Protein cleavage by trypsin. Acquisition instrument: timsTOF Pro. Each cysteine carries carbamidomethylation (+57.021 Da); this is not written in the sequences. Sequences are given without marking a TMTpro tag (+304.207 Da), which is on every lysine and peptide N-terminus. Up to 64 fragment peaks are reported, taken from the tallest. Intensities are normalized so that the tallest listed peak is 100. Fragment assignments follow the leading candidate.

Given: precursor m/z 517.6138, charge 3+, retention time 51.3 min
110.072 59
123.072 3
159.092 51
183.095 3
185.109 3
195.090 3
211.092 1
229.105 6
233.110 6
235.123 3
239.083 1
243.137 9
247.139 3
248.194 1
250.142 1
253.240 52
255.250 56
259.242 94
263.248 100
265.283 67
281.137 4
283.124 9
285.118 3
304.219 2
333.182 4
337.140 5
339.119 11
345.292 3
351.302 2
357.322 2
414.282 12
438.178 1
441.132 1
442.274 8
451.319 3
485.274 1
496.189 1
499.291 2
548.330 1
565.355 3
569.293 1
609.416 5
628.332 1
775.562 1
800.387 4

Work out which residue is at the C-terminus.
K = lysine.

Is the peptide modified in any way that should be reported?
No modification to report.

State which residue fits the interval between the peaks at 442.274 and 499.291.
The gap equals 57.017 and corresponds to glycine (G), which has a residue mass of 57.021.

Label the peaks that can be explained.
110.072 → imm(H)
159.092 → imm(W)
414.282 → a1
442.274 → b1
451.319 → y1
499.291 → b2
548.330 → y2-NH3
565.355 → y2
628.332 → b3
800.387 → b5

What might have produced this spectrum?
HGEGDWNK
Conf.: near certain
Also possible: nothing close

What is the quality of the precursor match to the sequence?
The m/z should be 517.6118 in theory, so the error is +4.0 ppm.

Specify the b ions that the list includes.
b1, b2, b3 and b5.

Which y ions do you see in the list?
y1 and y2.

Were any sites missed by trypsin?
No site was missed.